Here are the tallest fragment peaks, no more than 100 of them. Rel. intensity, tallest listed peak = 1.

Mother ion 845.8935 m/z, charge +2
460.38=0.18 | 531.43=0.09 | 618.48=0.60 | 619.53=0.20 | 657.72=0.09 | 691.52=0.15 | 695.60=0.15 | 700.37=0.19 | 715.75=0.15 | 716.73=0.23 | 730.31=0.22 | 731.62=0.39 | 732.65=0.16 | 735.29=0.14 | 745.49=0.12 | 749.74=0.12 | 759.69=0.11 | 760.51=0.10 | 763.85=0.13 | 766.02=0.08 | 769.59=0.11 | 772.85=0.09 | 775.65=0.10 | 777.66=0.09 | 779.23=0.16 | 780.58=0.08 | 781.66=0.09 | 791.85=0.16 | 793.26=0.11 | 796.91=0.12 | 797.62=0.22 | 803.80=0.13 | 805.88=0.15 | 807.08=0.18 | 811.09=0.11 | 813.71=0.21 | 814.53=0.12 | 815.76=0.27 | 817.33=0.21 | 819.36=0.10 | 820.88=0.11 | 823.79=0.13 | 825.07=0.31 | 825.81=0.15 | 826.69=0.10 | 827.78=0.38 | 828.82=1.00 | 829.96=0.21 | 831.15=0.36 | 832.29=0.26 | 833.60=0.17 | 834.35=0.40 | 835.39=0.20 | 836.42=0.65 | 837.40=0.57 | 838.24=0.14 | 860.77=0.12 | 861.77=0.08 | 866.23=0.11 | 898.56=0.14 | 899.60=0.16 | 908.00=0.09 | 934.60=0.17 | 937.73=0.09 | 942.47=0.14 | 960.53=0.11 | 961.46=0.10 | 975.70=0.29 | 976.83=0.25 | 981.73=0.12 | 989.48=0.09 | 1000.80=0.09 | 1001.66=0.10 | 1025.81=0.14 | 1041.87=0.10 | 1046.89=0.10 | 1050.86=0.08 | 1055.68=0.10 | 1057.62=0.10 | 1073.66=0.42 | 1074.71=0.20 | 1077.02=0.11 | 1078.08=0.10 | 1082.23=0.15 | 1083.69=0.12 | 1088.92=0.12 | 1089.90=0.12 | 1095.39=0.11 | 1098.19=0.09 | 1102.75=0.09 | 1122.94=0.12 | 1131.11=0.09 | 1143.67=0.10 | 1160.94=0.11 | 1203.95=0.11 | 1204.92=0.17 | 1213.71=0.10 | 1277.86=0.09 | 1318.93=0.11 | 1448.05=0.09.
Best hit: DQDEDLDEISASVVR 99%
Molecular formula: C68H111N19O31 | Mass error: +1.8 ppm | Intensity explained: 24% | Backbone bonds with an ion: 8 of 14 | Measured neutral mass: 1689.772 Da | Order not shown by the fragments: D1-Q2, D3-E4, A11-R15
Fragment annotation:
ion	m/z
y4+ or a4+	460.38
y5+	531.43
y6+	618.48
y6+ iso1	619.53
y7+	731.62
y7+ iso1	732.65
parent-H2O++	836.42
y8+	860.77
y8+ iso1	861.77
b8-H2O+	942.47
b8+	960.53
y9+	975.70
b9+	1073.66
b9+ iso1	1074.71
y10+	1088.92
y11+	1203.95
b11-H2O+	1213.71
y13+	1448.05

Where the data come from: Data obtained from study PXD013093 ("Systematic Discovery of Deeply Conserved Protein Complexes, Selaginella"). Sample source (organism): Selaginella moellendorffii. Proteins were proteolysed with trypsin. The mass spectrometer used for acquisition was Orbitrap Fusion Lumos. Expect fragment mass errors of up to 0.5 m/z.